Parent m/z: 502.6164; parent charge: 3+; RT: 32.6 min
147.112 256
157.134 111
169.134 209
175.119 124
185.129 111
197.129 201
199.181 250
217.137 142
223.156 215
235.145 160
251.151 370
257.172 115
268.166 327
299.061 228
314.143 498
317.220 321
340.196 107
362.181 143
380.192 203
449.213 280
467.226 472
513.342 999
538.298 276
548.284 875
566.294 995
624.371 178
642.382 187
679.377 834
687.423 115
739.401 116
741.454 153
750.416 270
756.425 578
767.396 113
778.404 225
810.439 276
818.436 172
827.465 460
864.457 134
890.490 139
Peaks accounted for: 147.112 (y1 +K) | 317.220 (y3 +AV) | 513.342 (y5 +PV) | 257.172 (y5++) | 642.382 (y6 +E) | 756.425 (y7 +N) | 827.465 (y8 +A) | 251.151 (b2 +HL) | 380.192 (b3 +E) | 467.226 (b4 +S) | 566.294 (b5 +V) | 679.377 (b6 +L) | 340.196 (b6++) | 750.416 (b7 +A) | 864.457 (b8 +N) | 624.371 (y6-H2O) | 739.401 (y7-NH3) | 810.439 (y8-NH3) | 362.181 (b3-H2O) | 449.213 (b4-H2O) | 548.284 (b5-H2O) | 223.156 (a2) | 538.298 (a5) | 157.134 (int. LA-CO) | 169.134 (int. PV-CO) | 185.129 (int. LA) | 197.129 (int. PV) | 268.166 (int. PVA)
Interpretation: HLESVLANEPVAVK - very strong
PTMs: none; Formula: C67H112N18O21; Monoisotopic mass: 1504.8249 Da; Explained intensity: 81%; Cleavages seen: 10 of 13; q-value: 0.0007; Species: Arabidopsis thaliana; Measured neutral mass: 1504.827 Da; Specificity: one end was not made by the enzyme

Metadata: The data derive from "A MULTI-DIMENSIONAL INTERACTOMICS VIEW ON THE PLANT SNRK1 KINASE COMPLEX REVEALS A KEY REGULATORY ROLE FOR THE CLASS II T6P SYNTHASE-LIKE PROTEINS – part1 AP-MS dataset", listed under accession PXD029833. The biological material was derived from Arabidopsis thaliana. The study maps the protein interaction landscape of the plant SnRK1 kinase complex in Arabidopsis. This part holds affinity purification–mass spectrometry runs of GSrhino-tagged SnRK1 subunits and interactors, expressed in cell cultures or seedlings, with some experiments using DSP cross-linking or digitonin. The digestion used trypsin.